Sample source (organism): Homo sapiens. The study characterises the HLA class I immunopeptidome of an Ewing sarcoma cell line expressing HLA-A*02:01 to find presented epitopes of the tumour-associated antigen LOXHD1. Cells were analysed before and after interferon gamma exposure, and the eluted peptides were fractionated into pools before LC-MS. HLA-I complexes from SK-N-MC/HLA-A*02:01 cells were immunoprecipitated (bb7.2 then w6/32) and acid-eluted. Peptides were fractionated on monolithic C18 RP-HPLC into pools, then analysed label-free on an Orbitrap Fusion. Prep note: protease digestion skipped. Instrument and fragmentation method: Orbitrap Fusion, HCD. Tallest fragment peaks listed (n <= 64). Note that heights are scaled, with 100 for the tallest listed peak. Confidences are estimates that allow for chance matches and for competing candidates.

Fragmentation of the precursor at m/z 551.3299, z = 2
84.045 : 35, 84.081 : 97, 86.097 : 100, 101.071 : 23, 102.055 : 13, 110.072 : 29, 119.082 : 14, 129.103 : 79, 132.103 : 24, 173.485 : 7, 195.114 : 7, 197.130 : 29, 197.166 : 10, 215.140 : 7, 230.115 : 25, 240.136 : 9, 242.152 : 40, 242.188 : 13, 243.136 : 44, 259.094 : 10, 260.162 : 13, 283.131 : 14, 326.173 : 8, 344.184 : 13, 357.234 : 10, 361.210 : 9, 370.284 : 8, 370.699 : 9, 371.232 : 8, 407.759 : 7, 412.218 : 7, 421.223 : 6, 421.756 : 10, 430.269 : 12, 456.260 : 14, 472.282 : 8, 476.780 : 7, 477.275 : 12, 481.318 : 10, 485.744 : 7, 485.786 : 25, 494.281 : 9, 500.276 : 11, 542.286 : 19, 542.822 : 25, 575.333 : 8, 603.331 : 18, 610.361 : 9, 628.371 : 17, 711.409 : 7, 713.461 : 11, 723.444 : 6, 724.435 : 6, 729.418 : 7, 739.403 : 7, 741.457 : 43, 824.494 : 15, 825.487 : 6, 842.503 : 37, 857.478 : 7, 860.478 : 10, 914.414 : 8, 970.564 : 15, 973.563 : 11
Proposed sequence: KLKEEITQL
Reliability: 80%
Also possible: KIKEEITQL (15%)
The I/L forms fit the peaks equally well.
Assignments for the leading candidate: immonium L/I = 86.10; immonium K-NH3 = 84.08; y2-NH3 = 243.14; b6 = 741.46; y2-H2O = 242.15; b7 = 842.50; immonium E-H2O = 84.05; internal IT-H2O = 197.13; prec-NH3 2+ = 542.82; internal TQ = 230.12; b8 2+ = 485.79; y1 = 132.10; immonium Q = 101.07; b5 = 628.37; b8 = 970.56; b7-H2O = 824.49; y3-NH3 = 344.18; immonium E = 102.06; b2 = 242.19; y2 = 260.16; b8-NH3 2+ = 477.28; a6 = 713.46; y8 = 973.56; internal LKEE = 500.28; b4-H2O = 481.32; y7 = 860.48; b7 2+ = 421.76; internal EE = 259.09; b5-H2O = 610.36; y3 = 361.21; b3 = 370.28; b6 2+ = 371.23; internal IT = 215.14; b8-H2O 2+ = 476.78; b6-NH3 = 724.44; b6-H2O = 723.44